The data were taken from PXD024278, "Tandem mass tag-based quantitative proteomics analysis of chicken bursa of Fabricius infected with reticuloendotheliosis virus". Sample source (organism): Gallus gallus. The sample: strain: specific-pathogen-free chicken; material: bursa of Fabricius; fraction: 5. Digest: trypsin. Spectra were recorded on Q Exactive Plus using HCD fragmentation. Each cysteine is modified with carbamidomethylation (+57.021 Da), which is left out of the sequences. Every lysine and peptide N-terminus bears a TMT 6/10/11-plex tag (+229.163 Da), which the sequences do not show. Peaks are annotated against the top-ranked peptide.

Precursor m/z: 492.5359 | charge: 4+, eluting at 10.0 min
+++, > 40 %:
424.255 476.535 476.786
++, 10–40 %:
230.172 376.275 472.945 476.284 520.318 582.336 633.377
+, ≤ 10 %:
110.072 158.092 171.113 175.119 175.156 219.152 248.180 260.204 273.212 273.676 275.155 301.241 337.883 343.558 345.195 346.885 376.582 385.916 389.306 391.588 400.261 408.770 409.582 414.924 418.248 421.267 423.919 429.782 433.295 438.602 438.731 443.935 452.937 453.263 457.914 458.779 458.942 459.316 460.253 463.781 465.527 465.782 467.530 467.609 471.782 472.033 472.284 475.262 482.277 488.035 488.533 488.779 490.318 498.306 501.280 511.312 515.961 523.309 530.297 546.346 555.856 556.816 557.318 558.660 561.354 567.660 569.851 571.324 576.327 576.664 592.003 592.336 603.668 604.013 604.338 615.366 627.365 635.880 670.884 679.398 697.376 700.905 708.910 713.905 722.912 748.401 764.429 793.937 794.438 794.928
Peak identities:
y1 +K: 376.275
y2 +M[+15.9949]: 523.309
y4 +SS: 697.376
b1 +D: 345.195
b3^2 +KR: 429.782
b6^3 +PTV: 385.916
b7^2 +D: 635.880
b7^3: 424.255
b8^2 +S: 679.398
b8^3: 453.263
b9^2 +S: 722.912
b9^3: 482.277
y2-CH4SO: 459.316
y3-CH4SO: 546.346
y3-H2O: 592.336
y4-CH4SO: 633.377
y5-CH4SO: 748.401
b3-NH3^2: 421.267
b5-NH3^2: 520.318
b6-NH3^2: 569.851
b7-NH3^2: 627.365
b8-NH3^2: 670.884
b9-H2O^2: 713.905
p-CH4SO^4: 476.535
p-H2O^4: 488.035
intact tag: 230.172
p-CH4SO^4 isotope: 476.786
Peptide: DKRPTVDSSM[+15.9949]K
Posterior probability: 95%
Molecular formula: C75[13C]12H150N19[15N]3O26S
Monoisotopic mass: 1966.1126 Da
Error: +1.0 ppm
Cleavages seen: 7 of 10
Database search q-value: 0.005
Precursor neutral mass: 1966.114 Da